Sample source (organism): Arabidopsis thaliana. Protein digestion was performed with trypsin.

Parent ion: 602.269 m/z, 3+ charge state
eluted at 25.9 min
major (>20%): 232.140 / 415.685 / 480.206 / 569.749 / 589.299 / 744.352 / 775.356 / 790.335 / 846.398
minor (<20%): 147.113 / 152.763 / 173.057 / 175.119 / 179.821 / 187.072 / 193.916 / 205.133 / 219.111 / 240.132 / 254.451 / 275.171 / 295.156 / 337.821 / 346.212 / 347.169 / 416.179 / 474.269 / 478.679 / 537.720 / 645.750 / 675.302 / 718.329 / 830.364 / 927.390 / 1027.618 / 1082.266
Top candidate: KRDEDGEEAGEDGAAQK [99%]
Mods: none
Share of listed intensity explained: 47%
Cleavages seen: 9 of 16
Observed mass: 1803.785 Da
Peaks accounted for: 147.11 [y1] | 173.06 [internal-DG] | 187.07 [internal-GE] | 275.17 [y2] | 295.16 [y6^2+] | 346.21 [y3] | 415.69 [b7^2+] | 474.27 [y5] | 480.21 [b8^2+] | 589.30 [y6] | 718.33 [y7] | 775.36 [y8] | 830.36 [b7] | 846.40 [y9]